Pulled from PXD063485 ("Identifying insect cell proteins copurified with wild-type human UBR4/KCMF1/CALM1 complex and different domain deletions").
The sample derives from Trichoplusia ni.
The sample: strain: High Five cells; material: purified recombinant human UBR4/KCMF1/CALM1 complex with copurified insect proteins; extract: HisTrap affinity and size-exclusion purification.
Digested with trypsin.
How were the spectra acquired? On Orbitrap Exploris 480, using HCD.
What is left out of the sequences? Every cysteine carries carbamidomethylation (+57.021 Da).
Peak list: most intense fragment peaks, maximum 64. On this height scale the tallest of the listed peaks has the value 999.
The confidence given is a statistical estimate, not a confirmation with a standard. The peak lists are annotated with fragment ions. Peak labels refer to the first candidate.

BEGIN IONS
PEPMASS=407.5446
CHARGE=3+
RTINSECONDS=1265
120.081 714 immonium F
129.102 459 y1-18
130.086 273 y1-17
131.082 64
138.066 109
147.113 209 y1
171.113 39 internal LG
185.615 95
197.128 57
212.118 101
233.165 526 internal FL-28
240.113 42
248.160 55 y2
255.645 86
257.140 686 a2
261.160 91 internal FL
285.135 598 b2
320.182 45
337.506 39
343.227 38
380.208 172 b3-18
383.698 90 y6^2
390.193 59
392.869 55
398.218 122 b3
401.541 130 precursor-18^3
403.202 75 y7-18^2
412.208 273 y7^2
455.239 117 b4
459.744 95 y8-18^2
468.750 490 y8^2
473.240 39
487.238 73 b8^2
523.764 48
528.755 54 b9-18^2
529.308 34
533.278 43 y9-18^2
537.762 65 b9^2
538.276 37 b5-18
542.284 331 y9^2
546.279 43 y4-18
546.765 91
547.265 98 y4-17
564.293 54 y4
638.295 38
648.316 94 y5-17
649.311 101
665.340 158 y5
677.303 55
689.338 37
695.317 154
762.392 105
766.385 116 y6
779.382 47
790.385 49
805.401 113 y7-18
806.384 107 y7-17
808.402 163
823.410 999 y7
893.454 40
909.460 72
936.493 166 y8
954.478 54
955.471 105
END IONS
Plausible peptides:
1. HFLGTTRCTK (very high)
Modifications: only the fixed ones; Intensity explained: 79%; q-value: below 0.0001; Protein match: Uncharacterized protein LOC113493124 (LOC113493124, A0A7E5VEQ8); Residues: 1001-1010; Measured neutral mass: 1219.612 Da; Order not shown by the fragments: R7-C8